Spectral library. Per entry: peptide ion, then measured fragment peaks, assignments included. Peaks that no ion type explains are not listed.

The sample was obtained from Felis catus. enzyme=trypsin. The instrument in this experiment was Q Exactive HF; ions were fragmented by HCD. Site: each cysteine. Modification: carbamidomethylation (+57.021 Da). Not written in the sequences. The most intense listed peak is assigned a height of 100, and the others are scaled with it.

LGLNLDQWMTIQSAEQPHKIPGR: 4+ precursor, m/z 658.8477
187.144:26 (TI-CO internal)
200.138:7 (LN-CO internal)
215.138:6 (TI internal)
228.134:12 (LN internal)
235.118:17 (PH internal)
244.092:9 (DQ internal)
285.156:7 (GLN internal)
312.165:9 (y3-NH3+)
329.192:100 (y3+)
354.219:9 (y6++)
363.213:13 (PHK internal)
398.238:12 (b4+)
402.745:12 (y7++)
416.175:7 (QSAE internal)
442.277:38 (y4+)
458.266:7 (y8-NH3++)
476.297:9 (PHKI internal)
511.319:7 (b5+)
566.812:9 (y10++)
570.370:26 (y5+)
610.330:33 (y11++)
665.353:10 (y12-H2O++)
665.848:29 (y12-NH3++)
674.361:16 (y12++)
707.432:11 (y6+)
730.901:9 (y13++)
737.378:7 (b7-NH3+)
754.408:10 (b7+)
781.430:8 (y14++)
804.481:77 (y7+)
923.467:9 (b8-NH3+)
932.544:9 (y8+)
940.487:13 (b8+)
1061.584:10 (y9+)
1132.618:9 (y10+)
1154.569:7 (b10-H2O+)
1219.656:13 (y11+)
Estimated probability: 0.99

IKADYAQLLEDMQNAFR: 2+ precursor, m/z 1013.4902
175.118:24 (y1+)
393.225:18 (y3+)
766.362:34 (y6+)
1010.441:41 (y8+)
1123.513:100 (y9+)
1236.599:39 (y10+)
1347.642:24 (y11-NH3+)
1435.694:36 (y12+)
1598.758:25 (y13+)
1713.787:24 (y14+)
1784.814:78 (y15+)
Estimated probability: 0.90

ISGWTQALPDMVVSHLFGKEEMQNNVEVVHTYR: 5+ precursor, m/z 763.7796
301.150:49 (TQA internal)
313.186:14 (QAL internal)
331.139:13 (SGW internal)
338.182:24 (y2+)
344.127:34 (PDM internal)
416.232:26 (a4+)
439.230:32 (y3+)
443.193:25 (PDMV internal)
444.220:10 (b4+)
542.262:13 (PDMVV internal)
576.288:62 (y4+)
675.356:53 (y5+)
726.357:13 (b7-H2O+)
744.369:13 (b7+)
745.362:9 (y12++)
774.425:50 (y6+)
903.467:100 (y7+)
966.966:9 (y16++)
986.807:14 (y25+++)
1002.537:32 (y8+)
1040.499:16 (y17++)
1097.035:9 (y18++)
1209.086:13 (y20++)
1230.620:27 (y10+)
1258.619:11 (y21++)
1358.679:12 (y11+)
Estimated probability: 0.99

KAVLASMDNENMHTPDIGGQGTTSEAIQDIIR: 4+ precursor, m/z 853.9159
242.150:6 (IQ internal)
281.197:7 (b3-H2O+)
284.195:8 (AVL internal)
288.203:11 (y2+)
299.207:11 (b3+)
313.185:6 (AIQ internal)
357.177:10 (IQD internal)
384.295:6 (a4+)
401.287:36 (y3+)
412.292:18 (b4+)
483.328:19 (b5+)
516.315:36 (y4+)
627.344:6 (y5-NH3+)
644.371:80 (y5+)
757.453:78 (y6+)
828.492:100 (y7+)
877.897:19 (b16++)
957.537:57 (y8+)
962.937:18 (b18++)
991.440:7 (b19++)
1044.566:67 (y9+)
1084.003:6 (b21++)
1145.605:37 (y10+)
1246.655:7 (y11+)
1542.679:11 (b14+)
Estimated probability: 0.99